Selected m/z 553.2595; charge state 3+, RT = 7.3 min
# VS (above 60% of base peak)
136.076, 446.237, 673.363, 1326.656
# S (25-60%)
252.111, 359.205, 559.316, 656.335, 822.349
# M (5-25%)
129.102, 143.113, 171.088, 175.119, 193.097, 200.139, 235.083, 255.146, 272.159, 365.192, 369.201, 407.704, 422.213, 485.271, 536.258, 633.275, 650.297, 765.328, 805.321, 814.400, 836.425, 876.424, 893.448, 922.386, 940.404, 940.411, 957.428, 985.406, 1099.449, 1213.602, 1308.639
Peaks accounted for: 136.076 (Imm-Y); 175.119 (y1); 235.083 (b2-NH3); 252.111 (b2); 255.146 (y2-NH3); 359.205 (y3); 365.192 (b3); 422.213 (b4); 446.237 (y4); 536.258 (b5); 559.316 (y5); 633.275 (b6-NH3); 650.297 (b6); 656.335 (y6-NH3); 673.363 (y6); 765.328 (b7); 805.321 (b8-NH3); 822.349 (b8); 836.425 (y7); 876.424 (y8-NH3); 893.448 (y8); 985.406 (b9); 1099.449 (b10)
Sequence: NHLGNNDGYNLSSPR 99%
Calculated mass: 1656.7604 Da | Intensity explained: 72% | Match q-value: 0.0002 | Neutral mass: 1656.757 Da | Termini: one end was not made by the enzyme | Order not fixed by the main ion series: N1-H2, S13-P14

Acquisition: Peptides were generated by digestion with trypsin.